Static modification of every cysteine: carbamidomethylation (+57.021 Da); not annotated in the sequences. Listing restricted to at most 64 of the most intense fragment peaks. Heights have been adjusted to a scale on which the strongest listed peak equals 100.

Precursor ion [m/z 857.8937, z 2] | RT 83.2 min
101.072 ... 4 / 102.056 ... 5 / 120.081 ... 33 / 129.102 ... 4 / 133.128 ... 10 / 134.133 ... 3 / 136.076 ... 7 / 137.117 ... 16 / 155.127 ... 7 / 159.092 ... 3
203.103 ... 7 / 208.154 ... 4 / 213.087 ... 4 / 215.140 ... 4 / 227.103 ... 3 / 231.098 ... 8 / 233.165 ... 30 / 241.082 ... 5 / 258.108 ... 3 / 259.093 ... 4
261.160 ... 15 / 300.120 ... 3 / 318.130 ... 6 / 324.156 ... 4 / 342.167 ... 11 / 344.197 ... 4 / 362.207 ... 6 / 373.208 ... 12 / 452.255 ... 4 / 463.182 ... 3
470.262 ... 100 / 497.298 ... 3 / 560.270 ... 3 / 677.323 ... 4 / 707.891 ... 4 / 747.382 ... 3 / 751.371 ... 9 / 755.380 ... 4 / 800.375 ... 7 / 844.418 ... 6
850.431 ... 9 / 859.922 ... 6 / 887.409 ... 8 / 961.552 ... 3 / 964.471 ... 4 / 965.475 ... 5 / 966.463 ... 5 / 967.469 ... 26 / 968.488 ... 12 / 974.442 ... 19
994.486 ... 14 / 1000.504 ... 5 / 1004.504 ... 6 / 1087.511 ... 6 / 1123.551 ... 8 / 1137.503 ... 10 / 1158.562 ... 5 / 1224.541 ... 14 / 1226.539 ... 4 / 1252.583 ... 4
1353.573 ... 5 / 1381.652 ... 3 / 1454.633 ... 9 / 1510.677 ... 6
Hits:
#1 FLTESYSSSQDPPEK (0.99)
PTMs: none
Precursor error: -0.3 ppm
Protein: Ubiquitin-like modifier-activating enzyme 1 (UBA1, P22314)
Position in protein: 613-627
Observed mass: 1713.773 Da
Assignments: 373.208 (y(3)), 470.262 (y(4)), 800.375 (y(7)), 887.409 (y(8)), 974.442 (y(9)), 1137.503 (y(10)), 1224.541 (y(11)), 1353.573 (y(12)), 1454.633 (y(13)), 261.160 (b(2)), 362.207 (b(3)), 129.102 (y(1)-H2O), 452.255 (y(4)-H2O), 344.197 (b(3)-H2O), 560.270 (b(5)-H2O), 233.165 (a(2)), 203.103 (internal TE-CO), 213.087 (internal DP), 215.140 (internal LT), 227.103 (internal PE), 231.098 (internal TE), 300.120 (internal TES-H2O), 318.130 (internal TES), 324.156 (internal PPE), 101.072 (immonium Q), 102.056 (immonium E), 120.081 (immonium F), 136.076 (immonium Y)

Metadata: The material is from Homo sapiens. Sample conditions: material: cultured cells; method: SILAC triplex (light, medium, heavy), Q Exactive HCD DDA; mixed cell types: embryonic stem cells, embryonic stem cell-derived MSC, bone marrow-derived MSC; extract: chromatin-bound protein fraction; fraction: 1. Fragmentation: HCD.